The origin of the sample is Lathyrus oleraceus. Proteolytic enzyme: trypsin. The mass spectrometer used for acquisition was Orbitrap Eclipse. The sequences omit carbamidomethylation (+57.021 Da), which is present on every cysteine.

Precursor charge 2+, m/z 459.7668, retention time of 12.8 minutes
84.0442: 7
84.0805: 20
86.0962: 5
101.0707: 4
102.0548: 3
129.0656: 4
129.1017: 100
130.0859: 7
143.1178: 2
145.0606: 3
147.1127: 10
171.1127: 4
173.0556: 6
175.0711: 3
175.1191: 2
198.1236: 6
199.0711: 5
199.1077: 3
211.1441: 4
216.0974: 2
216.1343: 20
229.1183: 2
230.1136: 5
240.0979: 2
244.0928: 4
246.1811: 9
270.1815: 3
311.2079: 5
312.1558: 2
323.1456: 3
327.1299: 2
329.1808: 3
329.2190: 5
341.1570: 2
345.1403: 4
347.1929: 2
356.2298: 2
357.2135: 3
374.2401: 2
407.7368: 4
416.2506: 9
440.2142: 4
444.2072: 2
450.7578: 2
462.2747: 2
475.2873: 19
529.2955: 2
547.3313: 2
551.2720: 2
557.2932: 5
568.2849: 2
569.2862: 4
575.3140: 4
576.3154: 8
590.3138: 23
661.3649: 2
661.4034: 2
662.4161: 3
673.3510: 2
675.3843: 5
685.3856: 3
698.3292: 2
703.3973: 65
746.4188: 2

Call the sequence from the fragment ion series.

At charge 2+, a precursor m/z of 459.7668 gives a neutral mass of 917.519 Da.

For the y series, read from the C-terminus and start from water plus a proton (19.018):
y1 147.1127: +128.0949 = K
y2 246.1811: +99.0684 = V
y3 374.2401: +128.0590 = Q
y4 475.2873: +101.0472 = T
y5 590.3138: +115.0265 = D
y6 703.3973: +113.0835 = L/I
From the end of the y ladder to the whole peptide (MH+): 215.13 = tentatively K + S, order unknown

We read the b series from the N-terminus, starting from a proton (1.007):
b2 216.1343: +215.1270 = tentatively K + S, order unknown
b3 329.2190: +113.0847 = L/I
b(n) 673.3510: +344.1320 = a gap, not read here
Spacing between the final b ion and MH+ minus water: 227.16 = tentatively K + V, order unknown

Reading, N- to C-terminus: <gap 215.1270>LDTQVK (unresolved stretches are given as masses). Leu and Ile weigh the same, so both are written L.

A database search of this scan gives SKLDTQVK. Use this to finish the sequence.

215.1270: SK, 215.127 by calculation
Whole peptide: calculated 917.518 Da, measured 917.519.

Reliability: 99%
Ion assignments:
m/z 147.1127: y1
m/z 246.1811: y2
m/z 374.2401: y3
m/z 475.2873: y4
m/z 590.3138: y5
m/z 703.3973: y6
m/z 416.2506: y7 2+
m/z 216.1343: b2
m/z 329.2190: b3
m/z 673.3510: b6
m/z 129.1017: y1-H2O
m/z 130.0859: y1-NH3
m/z 356.2298: y3-H2O
m/z 357.2135: y3-NH3
m/z 685.3856: y6-H2O
m/z 407.7368: y7-NH3 2+
m/z 198.1236: b2-H2O
m/z 199.1077: b2-NH3
m/z 311.2079: b3-H2O
m/z 450.7578: p-H2O 2+
m/z 229.1183: int. LD
m/z 230.1136: int. TQ
m/z 327.1299: int. DTQ-H2O
m/z 329.1808: int. TQV
m/z 345.1403: int. DTQ
m/z 444.2072: int. DTQV
m/z 84.0442: imm Q-NH3
m/z 84.0805: imm K-NH3
m/z 86.0962: imm L/I
m/z 101.0707: imm Q